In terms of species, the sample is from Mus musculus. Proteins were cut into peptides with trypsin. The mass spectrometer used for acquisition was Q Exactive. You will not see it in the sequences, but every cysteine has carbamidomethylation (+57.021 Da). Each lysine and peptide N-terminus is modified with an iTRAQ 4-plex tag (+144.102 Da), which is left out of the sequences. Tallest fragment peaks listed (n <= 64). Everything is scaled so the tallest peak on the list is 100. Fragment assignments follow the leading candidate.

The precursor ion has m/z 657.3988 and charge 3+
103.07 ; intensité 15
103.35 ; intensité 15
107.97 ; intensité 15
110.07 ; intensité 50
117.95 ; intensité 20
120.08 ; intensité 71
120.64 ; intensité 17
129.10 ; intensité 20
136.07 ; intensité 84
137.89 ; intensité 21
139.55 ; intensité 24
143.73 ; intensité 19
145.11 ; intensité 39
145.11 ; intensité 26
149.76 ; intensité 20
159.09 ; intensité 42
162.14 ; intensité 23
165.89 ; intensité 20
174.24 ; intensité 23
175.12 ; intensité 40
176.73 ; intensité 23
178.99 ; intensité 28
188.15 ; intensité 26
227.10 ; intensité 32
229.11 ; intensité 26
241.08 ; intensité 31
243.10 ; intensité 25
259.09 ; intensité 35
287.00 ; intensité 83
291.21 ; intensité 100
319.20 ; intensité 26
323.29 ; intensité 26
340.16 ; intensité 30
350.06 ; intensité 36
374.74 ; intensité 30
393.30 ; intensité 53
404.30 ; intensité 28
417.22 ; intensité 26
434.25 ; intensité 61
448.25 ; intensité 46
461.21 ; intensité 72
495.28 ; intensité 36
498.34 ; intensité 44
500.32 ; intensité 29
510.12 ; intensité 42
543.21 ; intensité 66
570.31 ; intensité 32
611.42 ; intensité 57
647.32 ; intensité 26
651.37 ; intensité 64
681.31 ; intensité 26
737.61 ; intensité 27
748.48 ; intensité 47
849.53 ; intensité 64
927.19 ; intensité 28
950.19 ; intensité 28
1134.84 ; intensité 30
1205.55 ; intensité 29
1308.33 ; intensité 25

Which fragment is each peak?
175.12 y1 | 498.34 y4 | 611.42 y5 | 748.48 y6 | 374.74 y6^2 | 849.53 y7 | 495.28 b3 | 651.37 b5 | 448.25 b7^2 | 110.07 immonium H | 120.08 immonium F | 145.11 cleaved tag

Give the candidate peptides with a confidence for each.
* VNHVGPFLLTHLLLPR, 0.99

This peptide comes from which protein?
Dehydrogenase/reductase SDR family member 13 (Dhrs13, Q5SS80), residues 141 to 156.

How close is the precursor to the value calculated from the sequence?
Calculation gives m/z 657.3989, hence an error of -0.1 ppm.

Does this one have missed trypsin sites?
No missed sites.

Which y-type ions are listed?
y1, y4, y5, y6 and y7.